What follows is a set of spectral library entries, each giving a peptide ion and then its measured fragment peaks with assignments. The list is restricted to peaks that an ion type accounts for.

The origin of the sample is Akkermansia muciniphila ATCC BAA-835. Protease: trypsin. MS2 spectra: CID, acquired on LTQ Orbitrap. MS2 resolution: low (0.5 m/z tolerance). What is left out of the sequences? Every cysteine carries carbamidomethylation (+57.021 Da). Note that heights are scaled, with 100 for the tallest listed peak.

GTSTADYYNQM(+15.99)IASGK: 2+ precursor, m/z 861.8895
291.1 13 = y3
362.2 20 = y4
417.9 7 = b5
475.2 12 = y5
514.9 10 = b6-H2O
533.2 10 = b6
622.2 22 = y6
678.2 23 = b7-H2O
696.1 27 = b7
739.2 12 = y13++
750.3 21 = y7
773.8 6 = y14-H2O++
782.8 22 = y14++
841.1 19 = b8-H2O
847.4 7 = y8-NH3
852.8 10 = p-H2O++
955.3 11 = b9-H2O
1027.3 100 = y9
1101.1 10 = b10
1190.4 74 = y10
1248.1 10 = b11
1305.4 73 = y11
1343.3 20 = b12-H2O
1344.2 8 = b12-H2O iso1
1361.3 48 = b12
1376.4 29 = y12
1432.2 40 = b13
1519.3 23 = b14
Reliability: 99%

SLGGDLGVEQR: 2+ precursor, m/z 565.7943
173.2 12 = a2
175.0 3 = y1
200.9 14 = b2
258.1 4 = b3
303.3 9 = y2
315.1 5 = b4
412.0 17 = b5-H2O
430.1 11 = b5
432.3 33 = y3
465.8 30 = y9++
513.3 14 = y10-H2O++ or y4-H2O
525.1 16 = b6-H2O
531.4 9 = y4
543.2 30 = b6
582.3 6 = b7-H2O
588.3 68 = y5
600.1 8 = b7
681.4 12 = b8-H2O
699.3 22 = b8
701.4 20 = y6
810.2 4 = b9-H2O
816.3 12 = y7
828.2 11 = b9
873.5 10 = y8
913.3 3 = y9-NH3
930.3 100 = y9
956.2 10 = b10
Reliability: 99%

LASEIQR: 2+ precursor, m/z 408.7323
175.1 3 = y1
184.9 16 = b2
303.2 5 = y2
383.1 4 = b4-H2O
399.1 11 = y3-NH3
399.8 100 = p-H2O++
401.2 3 = b4
416.2 6 = y3
514.1 3 = b5
545.3 4 = y4
632.4 47 = y5
703.5 6 = y6
Reliability: 99%

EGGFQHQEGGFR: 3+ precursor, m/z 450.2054
175.1 9 = y1
369.3 18 = y9+++
379.1 4 = y3
388.2 14 = y10+++
415.9 57 = y7++
436.2 32 = y4
479.9 100 = y8++
565.4 4 = y5
Reliability: 99%